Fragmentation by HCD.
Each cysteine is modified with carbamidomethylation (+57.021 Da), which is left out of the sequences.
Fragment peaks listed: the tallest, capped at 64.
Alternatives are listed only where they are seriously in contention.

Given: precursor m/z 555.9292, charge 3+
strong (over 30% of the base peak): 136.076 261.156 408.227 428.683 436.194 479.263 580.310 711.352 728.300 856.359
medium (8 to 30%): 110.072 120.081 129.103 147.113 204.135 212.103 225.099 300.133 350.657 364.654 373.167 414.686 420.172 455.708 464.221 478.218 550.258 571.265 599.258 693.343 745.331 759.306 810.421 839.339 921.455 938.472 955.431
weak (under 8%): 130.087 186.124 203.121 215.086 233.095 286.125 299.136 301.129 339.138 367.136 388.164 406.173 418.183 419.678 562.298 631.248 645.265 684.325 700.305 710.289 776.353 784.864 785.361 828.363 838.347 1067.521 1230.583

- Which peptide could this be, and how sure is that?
  PNSHYEQVMTAFGGK, probability 99%

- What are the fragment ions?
  147.113 [y1]; 204.135 [y2]; 261.156 [y3]; 408.227 [y4]; 479.263 [y5]; 580.310 [y6]; 711.352 [y7]; 810.421 [y8]; 938.472 [y9]; 1067.521 [y10]; 1230.583 [y11]; 684.325 [y12²⁺]; 784.864 [y14²⁺]; 212.103 [b2]; 299.136 [b3]; 436.194 [b4]; 599.258 [b5]; 300.133 [b5²⁺]; 728.300 [b6]; 364.654 [b6²⁺]; 856.359 [b7]; 428.683 [b7²⁺]; 955.431 [b8]; 478.218 [b8²⁺]; 129.103 [y1-H2O]; 130.087 [y1-NH3]; 186.124 [y2-H2O]; 562.298 [y6-H2O]; 693.343 [y7-H2O]; 921.455 [y9-NH3]; 776.353 [y14-NH3²⁺]; 418.183 [b4-H2O]; 710.289 [b6-H2O]; 838.347 [b7-H2O]; 839.339 [b7-NH3]; 419.678 [b7-H2O²⁺]; 420.172 [b7-NH3²⁺]; 571.265 [a5]; 700.305 [a6]; 828.363 [a7]; 550.258 [p-NH3³⁺]; 215.086 [int MT-H2O]; 225.099 [int SH]; 233.095 [int MT]; 301.129 [int HY]; 388.164 [int SHY]; 110.072 [immonium H]; 120.081 [immonium F]; 136.076 [immonium Y]; 785.361 [y14²⁺ 13C]

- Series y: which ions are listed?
  y1, y2, y3, y4, y5, y6, y7, y8, y9, y10, y11, y12 and y14.